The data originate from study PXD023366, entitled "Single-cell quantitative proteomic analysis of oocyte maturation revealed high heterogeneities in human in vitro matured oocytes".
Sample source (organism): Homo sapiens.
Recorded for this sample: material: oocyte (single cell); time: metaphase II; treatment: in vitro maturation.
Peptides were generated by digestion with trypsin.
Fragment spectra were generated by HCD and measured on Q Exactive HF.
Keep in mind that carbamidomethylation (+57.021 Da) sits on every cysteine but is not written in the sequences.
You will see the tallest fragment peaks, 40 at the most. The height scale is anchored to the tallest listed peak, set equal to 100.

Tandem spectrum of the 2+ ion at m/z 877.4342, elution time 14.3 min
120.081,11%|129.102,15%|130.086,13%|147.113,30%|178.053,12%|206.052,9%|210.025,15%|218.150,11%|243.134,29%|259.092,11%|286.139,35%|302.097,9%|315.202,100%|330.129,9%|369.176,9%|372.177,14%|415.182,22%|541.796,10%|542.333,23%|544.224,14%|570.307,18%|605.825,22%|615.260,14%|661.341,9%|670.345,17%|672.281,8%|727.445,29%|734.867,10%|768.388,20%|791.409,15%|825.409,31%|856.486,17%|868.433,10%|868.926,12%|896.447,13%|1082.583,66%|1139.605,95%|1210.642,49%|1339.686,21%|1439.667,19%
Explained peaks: y1-H2O = 129.102; y1-NH3 = 130.086; y1 = 147.113; y2 = 218.150; int. LE = 243.134; int. EE = 259.092; b3 = 286.139; y3 = 315.202; int. EEA = 330.129; int. LEE = 372.177; b4 = 415.182; y11++ = 541.796; y6 = 542.333; b5 = 544.224; y12++ = 570.307; y13++ = 605.825; b6 = 615.260; y14-H2O++ = 661.341; y14++ = 670.345; b7 = 672.281; y8 = 727.445; y15++ = 734.867; y16++ = 791.409; y9 = 856.486; prec-H2O++ = 868.433; prec-NH3++ = 868.926; y11 = 1082.583; y12 = 1139.605; y13 = 1210.642; y14 = 1339.686; b15 = 1439.667
Best match: GDLEEAGPEEGKGGLPAK
Estimated probability: 99%
PTMs: none | Elemental formula: C74H120N20O29 | Mass error: +0.5 ppm | Cleavages seen: 12 of 17 | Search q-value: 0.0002 | From protein: Wee1-like protein kinase 2 (WEE2, P0C1S8) | Neutral mass: 1752.854 Da